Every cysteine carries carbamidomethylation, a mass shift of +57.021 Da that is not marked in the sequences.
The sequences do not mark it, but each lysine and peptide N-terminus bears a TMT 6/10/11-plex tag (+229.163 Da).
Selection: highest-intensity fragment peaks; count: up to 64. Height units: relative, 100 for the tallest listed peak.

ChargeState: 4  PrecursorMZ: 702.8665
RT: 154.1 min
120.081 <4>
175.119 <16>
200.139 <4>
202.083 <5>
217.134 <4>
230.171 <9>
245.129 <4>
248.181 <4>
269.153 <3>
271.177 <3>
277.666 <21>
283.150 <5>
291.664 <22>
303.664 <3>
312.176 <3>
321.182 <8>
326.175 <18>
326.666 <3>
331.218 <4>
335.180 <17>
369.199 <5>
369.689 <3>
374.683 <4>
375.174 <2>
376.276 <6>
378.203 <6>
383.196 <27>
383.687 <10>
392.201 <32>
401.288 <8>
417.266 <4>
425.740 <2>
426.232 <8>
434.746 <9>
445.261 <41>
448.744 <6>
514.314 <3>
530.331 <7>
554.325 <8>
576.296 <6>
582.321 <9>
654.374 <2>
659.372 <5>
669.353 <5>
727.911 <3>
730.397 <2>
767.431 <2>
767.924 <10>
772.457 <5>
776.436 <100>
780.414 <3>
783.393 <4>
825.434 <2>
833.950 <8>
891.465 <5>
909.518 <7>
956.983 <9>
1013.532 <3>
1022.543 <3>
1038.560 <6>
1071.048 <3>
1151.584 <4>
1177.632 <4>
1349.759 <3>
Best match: TNHSNIMDDPFIREHIEELLR
Confidence in the match: fairly high, 90%
Modifications: only the fixed ones; Monoisotopic mass: 2807.4228 Da; Mass error: +5.0 ppm; Intensity explained: 82%; Bonds covered: 18 of 20; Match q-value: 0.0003; Source protein: COP9 signalosome complex subunit 2 (COPS2, P61201); Protein positions: 332-352; Organism: Homo sapiens; Neutral mass: 2807.437 Da; Order not fixed by the main ion series: I12-R13
Fragment annotation: y1 = 175.119, y3 = 401.288, y4 = 530.331, y5 = 659.372, y6 = 772.457, y7 = 909.518, y8 = 1038.560, y10^2+ = 654.374, y11^2+ = 727.911, y12^2+ = 776.436, y13^2+ = 833.950, y14^2+ = 891.465, y15^2+ = 956.983, y16^2+ = 1013.532, b1 = 331.218, b2 = 445.261, b3 = 582.321, b3^2+ = 291.664, b4 = 669.353, b4^2+ = 335.180, b5 = 783.393, b5^2+ = 392.201, b6^2+ = 448.744, y2-17 = 271.177, y5-18^2+ = 321.182, y9-17 = 1177.632, y12-18^2+ = 767.431, y12-17^2+ = 767.924, y13-17^2+ = 825.434, b3-17^2+ = 283.150, b4-18^2+ = 326.175, b4-17^2+ = 326.666, b5-18^2+ = 383.196, b5-17^2+ = 383.687, a2 = 417.266, a3 = 554.325, int SN = 202.083, int PF-28 = 217.134, int PF = 245.129, int PFIR = 514.314, int PFIREH = 780.414, F immonium = 120.081, whole tag = 230.171

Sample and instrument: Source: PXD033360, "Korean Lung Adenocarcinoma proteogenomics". Sampled organism(s): Homo sapiens. Sample details: material: lung tissue; clinical group: never-smoker lung adenocarcinoma without EGFR or ALK alteration; extract: tryptic peptides, high-pH reversed-phase fraction, global proteome; fraction: 10. Digestion protease: trypsin. How were the spectra acquired? On Q Exactive, using HCD.